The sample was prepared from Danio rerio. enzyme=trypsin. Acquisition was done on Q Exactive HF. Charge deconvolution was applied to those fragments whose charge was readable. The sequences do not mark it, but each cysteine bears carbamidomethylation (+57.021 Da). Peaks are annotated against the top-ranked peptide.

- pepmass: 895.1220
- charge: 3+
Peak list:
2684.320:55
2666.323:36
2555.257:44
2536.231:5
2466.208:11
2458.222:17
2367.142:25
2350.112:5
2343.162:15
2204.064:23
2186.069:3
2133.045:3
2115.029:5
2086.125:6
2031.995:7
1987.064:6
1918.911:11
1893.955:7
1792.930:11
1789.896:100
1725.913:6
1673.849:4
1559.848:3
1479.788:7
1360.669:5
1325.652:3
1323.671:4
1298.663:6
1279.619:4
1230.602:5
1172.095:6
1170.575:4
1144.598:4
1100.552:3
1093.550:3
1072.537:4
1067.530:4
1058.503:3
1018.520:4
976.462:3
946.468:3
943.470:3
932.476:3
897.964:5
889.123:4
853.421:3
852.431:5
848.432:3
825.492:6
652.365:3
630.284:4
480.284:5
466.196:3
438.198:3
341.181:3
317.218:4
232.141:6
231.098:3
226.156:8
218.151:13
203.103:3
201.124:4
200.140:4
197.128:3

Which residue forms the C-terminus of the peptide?
K, that is, lysine.

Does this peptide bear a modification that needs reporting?
No, none to report.

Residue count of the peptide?
24 residues in total.

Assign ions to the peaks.
218.151: y2, 317.218: y3, 480.284: y4, 652.365: y6, 1479.788: y13, 1018.520: y18++, 2343.162: y21, 1172.095: y21++, 2458.222: y22, 2555.257: y23, 226.156: b2, 341.181: b3, 976.462: b9, 1360.669: b12, 1918.911: b17, 2031.995: b18, 2133.045: b19, 2204.064: b20, 2367.142: b21, 2466.208: b22, 200.140: y2-H2O, 201.124: y2-NH3, 630.284: b6-H2O, 2115.029: b19-H2O, 1058.503: b19-NH3++, 2186.069: b20-H2O, 1093.550: b20-H2O++, 2350.112: b21-NH3, 889.123: precursor-H2O+++

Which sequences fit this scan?
KPDGSYAAWIDRPSSTWLTAYVAK
Match probability: 99%

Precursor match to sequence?
Theory gives m/z 895.1220; the error is then 0.0 ppm.

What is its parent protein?
Complement C3a.1 precursor (c3a.1, A0A8M1P7C1), residues 1044 to 1067.

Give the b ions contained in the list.
b2, b3, b9, b12, b17, b18, b19, b20, b21 and b22.